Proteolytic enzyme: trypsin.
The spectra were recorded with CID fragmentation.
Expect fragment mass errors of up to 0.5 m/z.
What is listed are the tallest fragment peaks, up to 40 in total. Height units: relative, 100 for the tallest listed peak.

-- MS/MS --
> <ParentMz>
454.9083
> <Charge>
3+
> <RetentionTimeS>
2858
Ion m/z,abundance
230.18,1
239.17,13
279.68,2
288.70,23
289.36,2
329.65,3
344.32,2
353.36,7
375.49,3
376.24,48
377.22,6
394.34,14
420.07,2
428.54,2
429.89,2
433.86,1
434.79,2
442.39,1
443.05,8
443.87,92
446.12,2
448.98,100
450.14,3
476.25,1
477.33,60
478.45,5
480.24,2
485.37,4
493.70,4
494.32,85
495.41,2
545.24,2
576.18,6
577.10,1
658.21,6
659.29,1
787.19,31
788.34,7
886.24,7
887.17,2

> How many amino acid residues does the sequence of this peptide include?
Number of residues: 9.

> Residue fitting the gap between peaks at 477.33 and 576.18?
The gap comes to 98.85. The residue that fits is valine (V), residue mass 99.07.

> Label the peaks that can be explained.
y1 376.24
y2 477.33
y2++ 239.17
y3 576.18
y3++ 288.70
y4++ 353.36
b4 545.24
b5 658.21
b5++ 329.65
b6 787.19
b6++ 394.34
b7 886.24
b7++ 443.87
b8++ 494.32
precursor-H2O+++ 448.98
y1 isotope 377.22
y2 isotope 478.45
y3 isotope 577.10
b5 isotope 659.29
b6 isotope 788.34
b7 isotope 887.17

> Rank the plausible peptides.
#1 HDEYLEVTK[TMT6plex] (99%)

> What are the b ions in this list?
b4, b5, b6, b7 and b8.

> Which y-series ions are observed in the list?
y1, y2, y3 and y4.

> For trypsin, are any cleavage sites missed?
There are none.

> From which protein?
Microtubule-associated protein 1A (Map1a, Q9QYR6), residues 2188 to 2196.